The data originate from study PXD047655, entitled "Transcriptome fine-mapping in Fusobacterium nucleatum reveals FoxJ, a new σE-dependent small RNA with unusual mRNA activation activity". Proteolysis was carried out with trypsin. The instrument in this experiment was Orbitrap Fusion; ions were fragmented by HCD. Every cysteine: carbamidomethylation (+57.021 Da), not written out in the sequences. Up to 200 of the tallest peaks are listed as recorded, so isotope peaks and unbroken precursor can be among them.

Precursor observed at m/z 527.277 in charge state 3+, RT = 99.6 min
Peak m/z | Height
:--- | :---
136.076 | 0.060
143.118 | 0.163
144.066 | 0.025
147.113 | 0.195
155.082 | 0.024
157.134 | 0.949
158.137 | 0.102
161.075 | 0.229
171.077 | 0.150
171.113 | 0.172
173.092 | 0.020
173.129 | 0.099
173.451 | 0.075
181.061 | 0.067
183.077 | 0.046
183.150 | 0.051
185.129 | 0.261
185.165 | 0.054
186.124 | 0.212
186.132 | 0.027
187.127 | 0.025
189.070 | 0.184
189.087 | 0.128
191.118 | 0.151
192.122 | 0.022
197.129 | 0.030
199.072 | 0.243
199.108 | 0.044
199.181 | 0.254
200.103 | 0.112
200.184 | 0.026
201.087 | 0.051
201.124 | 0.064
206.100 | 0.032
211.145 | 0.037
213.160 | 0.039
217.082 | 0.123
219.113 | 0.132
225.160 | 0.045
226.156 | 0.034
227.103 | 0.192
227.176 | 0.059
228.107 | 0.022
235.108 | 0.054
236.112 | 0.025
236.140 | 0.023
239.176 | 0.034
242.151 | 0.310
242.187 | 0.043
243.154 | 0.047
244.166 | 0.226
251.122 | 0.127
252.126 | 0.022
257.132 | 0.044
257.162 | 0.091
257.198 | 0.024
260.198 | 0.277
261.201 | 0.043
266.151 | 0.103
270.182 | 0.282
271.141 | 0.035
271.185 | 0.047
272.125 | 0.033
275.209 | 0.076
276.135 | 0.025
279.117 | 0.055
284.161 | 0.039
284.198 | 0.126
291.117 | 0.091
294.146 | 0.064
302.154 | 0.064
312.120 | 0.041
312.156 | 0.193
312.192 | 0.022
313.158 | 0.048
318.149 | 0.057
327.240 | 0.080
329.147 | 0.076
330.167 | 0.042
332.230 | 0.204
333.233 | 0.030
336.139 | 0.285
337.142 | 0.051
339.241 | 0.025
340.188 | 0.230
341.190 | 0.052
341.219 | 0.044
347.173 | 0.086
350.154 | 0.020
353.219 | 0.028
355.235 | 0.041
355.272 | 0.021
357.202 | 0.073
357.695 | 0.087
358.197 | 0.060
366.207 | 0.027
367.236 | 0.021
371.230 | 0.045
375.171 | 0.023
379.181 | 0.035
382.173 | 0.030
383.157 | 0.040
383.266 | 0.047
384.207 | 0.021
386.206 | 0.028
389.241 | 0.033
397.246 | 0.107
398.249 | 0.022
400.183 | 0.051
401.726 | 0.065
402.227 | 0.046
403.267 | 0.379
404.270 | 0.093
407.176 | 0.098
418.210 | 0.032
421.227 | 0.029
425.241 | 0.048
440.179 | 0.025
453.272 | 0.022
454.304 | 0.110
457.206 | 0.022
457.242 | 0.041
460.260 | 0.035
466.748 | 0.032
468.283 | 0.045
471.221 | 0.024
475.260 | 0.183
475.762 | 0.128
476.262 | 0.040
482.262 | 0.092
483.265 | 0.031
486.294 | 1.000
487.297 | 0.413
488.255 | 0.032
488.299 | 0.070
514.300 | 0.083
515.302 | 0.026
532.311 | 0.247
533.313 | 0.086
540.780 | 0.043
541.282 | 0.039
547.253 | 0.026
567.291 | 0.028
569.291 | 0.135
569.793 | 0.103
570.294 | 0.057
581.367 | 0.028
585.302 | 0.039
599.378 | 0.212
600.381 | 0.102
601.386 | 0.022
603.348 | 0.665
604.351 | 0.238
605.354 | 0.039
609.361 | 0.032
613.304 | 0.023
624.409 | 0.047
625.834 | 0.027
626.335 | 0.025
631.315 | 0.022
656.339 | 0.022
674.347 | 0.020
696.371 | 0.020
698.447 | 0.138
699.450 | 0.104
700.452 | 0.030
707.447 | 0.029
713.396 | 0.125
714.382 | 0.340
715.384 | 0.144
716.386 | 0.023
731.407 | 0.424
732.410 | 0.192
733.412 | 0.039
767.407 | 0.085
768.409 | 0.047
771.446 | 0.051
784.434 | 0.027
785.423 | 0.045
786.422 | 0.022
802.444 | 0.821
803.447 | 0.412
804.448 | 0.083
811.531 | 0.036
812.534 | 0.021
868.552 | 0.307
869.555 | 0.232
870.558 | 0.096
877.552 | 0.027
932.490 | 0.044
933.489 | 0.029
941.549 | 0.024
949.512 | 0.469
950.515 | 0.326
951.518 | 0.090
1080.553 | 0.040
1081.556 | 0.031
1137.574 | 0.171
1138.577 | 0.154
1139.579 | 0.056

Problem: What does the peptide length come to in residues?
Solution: Peptide length = 15 residues.

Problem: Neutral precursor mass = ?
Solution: Evaluating 3 × (m/z − 1.00728) gives 1578.809 Da.

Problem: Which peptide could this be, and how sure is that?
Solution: ESLIGMFAQAEAGKK (prob. 99%)

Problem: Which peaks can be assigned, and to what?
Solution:
  147.113 y1
  189.087 a2
  199.072 b2-H2O
  217.082 b2
  257.162 int AGK
  257.198 y2-H2O
  271.141 int AQA
  272.125 int AEA
  275.209 y2
  284.198 int LIG
  302.154 int IGM
  312.156 b3-H2O
  313.158 b3-H2O 13C
  329.147 int QAE
  330.167 b3
  332.230 y3
  333.233 y3 13C
  336.139 int GMF
  337.142 int GMF 13C
  347.173 int FAQ
  350.154 int MFA
  357.202 y7-H2O(2+)
  357.695 y7-NH3(2+)
  358.197 y7-NH3(2+) 13C
  366.207 y7(2+)
  371.230 int SLIG
  386.206 int EAGK
  400.183 int AQAE
  401.726 y8(2+)
  402.227 y8(2+) 13C
  403.267 y4
  404.270 y4 13C
  407.176 int GMFA
  418.210 int FAQA
  425.241 b4-H2O
  466.748 y9-NH3(2+)
  475.260 y9(2+)
  475.762 y9(2+) 13C
  476.262 y9(2+) 13C2
  482.262 b5-H2O
  483.265 b5-H2O 13C
  514.300 y5-H2O
  515.302 y5-H2O 13C
  532.311 y5
  533.313 y5 13C
  540.780 y10(2+)
  541.282 y10(2+) 13C
  569.291 y11(2+)
  569.793 y11(2+) 13C
  570.294 y11(2+) 13C2
  603.348 y6
  604.351 y6 13C
  605.354 y6 13C2
  613.304 b6-H2O
  625.834 y12(2+)
  626.335 y12(2+) 13C
  631.315 b6
  713.396 y7-H2O
  714.382 y7-NH3
  715.384 y7-NH3 13C
  716.386 y7-NH3 13C2
  731.407 y7
  732.410 y7 13C
  733.412 y7 13C2
  784.434 y8-H2O
  785.423 y8-NH3
  786.422 y8-NH3 13C
  802.444 y8
  803.447 y8 13C
  804.448 y8 13C2
  932.490 y9-NH3
  933.489 y9-NH3 13C
  949.512 y9
  950.515 y9 13C
  951.518 y9 13C2
  1080.553 y10
  1081.556 y10 13C
  1137.574 y11
  1138.577 y11 13C
  1139.579 y11 13C2